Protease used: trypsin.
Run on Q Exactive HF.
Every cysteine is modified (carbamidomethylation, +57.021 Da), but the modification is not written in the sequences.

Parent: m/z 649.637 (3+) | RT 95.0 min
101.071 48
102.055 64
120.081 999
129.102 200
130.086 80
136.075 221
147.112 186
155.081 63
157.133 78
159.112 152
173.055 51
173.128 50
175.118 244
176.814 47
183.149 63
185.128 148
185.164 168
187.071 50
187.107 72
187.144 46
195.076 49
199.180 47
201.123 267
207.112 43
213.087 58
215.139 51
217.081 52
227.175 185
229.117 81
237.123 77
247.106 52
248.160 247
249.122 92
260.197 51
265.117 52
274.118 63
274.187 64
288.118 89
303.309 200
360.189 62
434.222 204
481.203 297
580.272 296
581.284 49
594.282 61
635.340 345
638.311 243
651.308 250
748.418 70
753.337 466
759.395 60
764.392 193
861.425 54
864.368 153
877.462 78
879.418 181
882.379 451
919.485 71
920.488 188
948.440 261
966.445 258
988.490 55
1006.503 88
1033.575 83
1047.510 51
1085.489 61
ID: DEVHVALDSVEDGFGETK
Est. probability: 99%
Explained intensity: 65%
Bonds covered: 12 of 17
Measured neutral mass: 1945.889 Da
Cleavage: one end was not made by the enzyme
Order taken from the database: D1-H4, G13-F14, G15-E16
Peak labels:
147.11,y1
248.16,y2
434.22,y4
638.31,y6
753.34,y7
882.38,y8
481.20,b4
580.27,b5
651.31,b6
764.39,b7
879.42,b8
966.45,b9
129.10,y1-H2O
130.09,y1-NH3
864.37,y8-H2O
948.44,b9-H2O
1047.51,b10-H2O
217.08,a2
157.13,int AL-CO
159.11,int SV-CO
173.06,int DG
185.13,int AL
187.07,int GE
187.11,int SV
201.12,int EV-CO
229.12,int EV
288.12,int GET
102.06,E immonium
120.08,F immonium